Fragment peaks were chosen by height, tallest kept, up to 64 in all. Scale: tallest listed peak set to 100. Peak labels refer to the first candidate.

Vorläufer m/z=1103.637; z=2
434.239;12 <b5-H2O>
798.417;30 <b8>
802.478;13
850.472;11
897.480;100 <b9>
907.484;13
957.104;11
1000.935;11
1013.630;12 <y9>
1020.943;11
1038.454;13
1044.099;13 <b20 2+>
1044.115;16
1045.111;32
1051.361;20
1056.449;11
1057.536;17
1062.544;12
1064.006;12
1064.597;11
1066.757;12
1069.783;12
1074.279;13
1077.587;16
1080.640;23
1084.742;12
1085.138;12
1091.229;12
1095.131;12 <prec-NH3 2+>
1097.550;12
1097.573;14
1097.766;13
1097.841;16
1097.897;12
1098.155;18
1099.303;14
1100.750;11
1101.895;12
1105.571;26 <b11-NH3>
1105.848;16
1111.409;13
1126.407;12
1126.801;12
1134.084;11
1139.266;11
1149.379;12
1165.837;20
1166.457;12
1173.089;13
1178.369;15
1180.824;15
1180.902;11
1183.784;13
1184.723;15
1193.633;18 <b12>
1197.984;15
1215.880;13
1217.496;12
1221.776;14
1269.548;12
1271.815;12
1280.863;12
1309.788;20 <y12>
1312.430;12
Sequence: APPSVFAQVPQAPPVLVFKLT (60%); something unlisted (40%)

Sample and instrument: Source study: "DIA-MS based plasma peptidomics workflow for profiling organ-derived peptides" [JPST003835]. Species sampled: Mus musculus. Sample conditions: material: liver; extract: endogenous peptide extract. Protease digestion: not performed. The peptides were measured on timsTOF HT.